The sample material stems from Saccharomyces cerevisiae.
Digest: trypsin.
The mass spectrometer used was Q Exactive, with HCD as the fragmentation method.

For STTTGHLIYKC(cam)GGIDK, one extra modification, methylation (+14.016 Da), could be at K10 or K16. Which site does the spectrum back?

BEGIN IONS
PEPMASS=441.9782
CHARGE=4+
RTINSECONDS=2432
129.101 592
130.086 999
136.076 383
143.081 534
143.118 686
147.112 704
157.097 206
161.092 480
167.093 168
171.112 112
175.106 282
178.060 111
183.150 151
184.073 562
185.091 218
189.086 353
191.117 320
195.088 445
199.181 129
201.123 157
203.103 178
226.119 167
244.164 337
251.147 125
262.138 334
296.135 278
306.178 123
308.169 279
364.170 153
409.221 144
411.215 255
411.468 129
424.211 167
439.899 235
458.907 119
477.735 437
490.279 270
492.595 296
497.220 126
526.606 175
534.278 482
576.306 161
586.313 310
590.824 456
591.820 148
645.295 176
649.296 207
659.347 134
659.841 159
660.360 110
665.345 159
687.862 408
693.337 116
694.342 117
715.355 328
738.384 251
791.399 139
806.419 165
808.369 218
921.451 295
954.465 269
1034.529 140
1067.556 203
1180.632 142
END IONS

Site assignment: K10 (STTTGHLIYK(me)C(cam)GGIDK). Localization to K10 is in line with y(1) at 147.112 and y(6) at 649.296; localization to K16 is not.

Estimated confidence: probable, 90%
Ions assigned: {"y(1)-NH3": 130.086, "y(1)": 147.112, "internal GI-CO": 143.118, "y(1)-H2O": 129.101, "y(9)^2+": 534.278, "a(2)": 161.092, "y(10)^2+": 590.824, "internal GH": 195.088, "y(8)^2+": 477.735, "y(12)^2+": 687.862, "Imm-Y": 136.076, "b(2)": 189.086, "y(2)": 262.138, "y(13)^3+": 492.595, "internal TT-CO": 175.106, "internal GHL": 308.169, "internal TGH": 296.135, "y(8)": 954.465, "y(13)^2+": 738.384, "y(11)^3+": 439.899, "internal TT-H2O": 185.091, "y(6)": 649.296, "y(9)": 1067.556, "internal TT": 203.103, "internal GH-CO": 167.093, "y(10)": 1180.632, "y(7)": 791.399, "y(11)^2+": 659.347, "internal HL": 251.147, "internal YK(me)": 306.178, "y(12)^3+": 458.907, "internal GI": 171.112}